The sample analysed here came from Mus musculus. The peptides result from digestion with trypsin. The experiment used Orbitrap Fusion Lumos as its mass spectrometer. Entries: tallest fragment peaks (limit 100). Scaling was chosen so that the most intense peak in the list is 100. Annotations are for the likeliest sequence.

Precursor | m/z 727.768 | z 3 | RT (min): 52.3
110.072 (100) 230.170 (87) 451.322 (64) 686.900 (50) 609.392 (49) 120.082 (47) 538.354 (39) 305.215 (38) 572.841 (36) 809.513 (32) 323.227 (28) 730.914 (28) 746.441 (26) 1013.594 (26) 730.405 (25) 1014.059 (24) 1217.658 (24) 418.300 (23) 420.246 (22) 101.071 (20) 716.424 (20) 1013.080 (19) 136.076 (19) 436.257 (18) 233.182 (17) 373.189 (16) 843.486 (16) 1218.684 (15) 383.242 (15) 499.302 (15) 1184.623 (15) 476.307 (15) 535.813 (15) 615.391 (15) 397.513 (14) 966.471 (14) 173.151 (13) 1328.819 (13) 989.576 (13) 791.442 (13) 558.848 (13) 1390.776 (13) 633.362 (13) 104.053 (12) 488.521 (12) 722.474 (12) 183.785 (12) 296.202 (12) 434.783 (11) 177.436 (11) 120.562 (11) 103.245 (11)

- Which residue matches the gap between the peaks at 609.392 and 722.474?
  The observed gap, 113.082, agrees with the residue mass of leucine or isoleucine (L/I), 113.084.

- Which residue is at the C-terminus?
  Lysine (K).

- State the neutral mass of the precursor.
  With 1.00728 as the proton mass, (m/z − 1.00728) × 3 = 2180.282 Da.

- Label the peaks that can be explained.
    451.322 y1+
  538.354 y2+
  609.392 y3+
  722.474 y4+
  809.513 y5+
  436.257 b1+
  434.783 b2++
  499.302 b3++
  572.841 b4++
  686.900 b6++
  730.405 b7++
  104.053 immonium M
  120.082 immonium F
  305.215 tag ion

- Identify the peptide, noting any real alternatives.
  [+304.2071]-MK[+304.2071]EFLDSLASK[+304.2071], firm